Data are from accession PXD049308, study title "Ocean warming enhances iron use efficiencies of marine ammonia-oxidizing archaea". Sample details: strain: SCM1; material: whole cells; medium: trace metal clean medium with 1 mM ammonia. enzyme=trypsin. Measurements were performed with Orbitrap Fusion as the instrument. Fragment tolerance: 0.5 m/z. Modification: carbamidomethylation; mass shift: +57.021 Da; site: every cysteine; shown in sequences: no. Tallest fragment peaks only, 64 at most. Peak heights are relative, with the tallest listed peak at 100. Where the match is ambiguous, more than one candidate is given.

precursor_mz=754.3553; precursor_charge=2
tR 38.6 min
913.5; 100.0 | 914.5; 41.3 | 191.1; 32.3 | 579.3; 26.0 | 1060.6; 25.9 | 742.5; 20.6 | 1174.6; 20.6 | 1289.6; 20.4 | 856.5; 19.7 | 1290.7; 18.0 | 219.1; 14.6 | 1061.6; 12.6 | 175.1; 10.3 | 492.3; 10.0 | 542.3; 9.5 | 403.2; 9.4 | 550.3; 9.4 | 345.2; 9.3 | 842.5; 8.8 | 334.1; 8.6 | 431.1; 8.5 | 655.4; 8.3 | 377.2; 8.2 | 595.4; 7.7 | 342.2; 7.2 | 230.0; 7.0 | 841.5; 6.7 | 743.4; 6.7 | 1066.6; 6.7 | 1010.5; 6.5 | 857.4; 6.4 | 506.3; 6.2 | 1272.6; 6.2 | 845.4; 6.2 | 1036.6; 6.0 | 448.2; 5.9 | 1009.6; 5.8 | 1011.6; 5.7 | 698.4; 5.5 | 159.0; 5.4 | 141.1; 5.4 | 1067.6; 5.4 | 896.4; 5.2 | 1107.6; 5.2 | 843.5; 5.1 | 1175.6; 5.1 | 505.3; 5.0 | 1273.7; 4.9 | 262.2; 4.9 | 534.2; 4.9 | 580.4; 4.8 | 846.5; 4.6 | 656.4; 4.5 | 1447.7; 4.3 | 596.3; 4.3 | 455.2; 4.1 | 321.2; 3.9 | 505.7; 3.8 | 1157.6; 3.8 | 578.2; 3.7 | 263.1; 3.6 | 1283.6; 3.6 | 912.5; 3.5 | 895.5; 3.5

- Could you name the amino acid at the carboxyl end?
  Arginine [R].

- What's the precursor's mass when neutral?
  (m/z − 1.00728) × 2 = 1506.696 Da.

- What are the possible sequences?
  AFDNFGNYSFGIR
Estimated probability: 0.99

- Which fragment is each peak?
  y1 175.1; a2 191.1; b2 219.1; b3 334.1; y3 345.2; b4-NH3 431.1; b4 448.2; y4 492.3; b5-NH3 578.2; y5 579.3; y5 iso1 580.4; b5 595.4; y6 742.5; y6 iso1 743.4; y7 856.5; y7 iso1 857.4; y8-H2O 895.5; y8-NH3 896.4; b8-NH3 912.5; y8 913.5; y8 iso1 914.5; y9 1060.6; y9 iso1 1061.6; y10-NH3 1157.6; y10 1174.6; y10 iso1 1175.6; y11-NH3 1272.6; y11-NH3 iso1 1273.7; y11 1289.6; y11 iso1 1290.7

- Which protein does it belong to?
  Large ribosomal subunit protein uL5 (rpl5, A9A5I2), residues 95 to 107.

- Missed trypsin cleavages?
  Zero.

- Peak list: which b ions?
  b2, b3, b4 and b5.

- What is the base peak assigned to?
  You are looking at y8 at m/z 913.5, which corresponds to the last 8 residues (GNYSFGIR), charge 1+.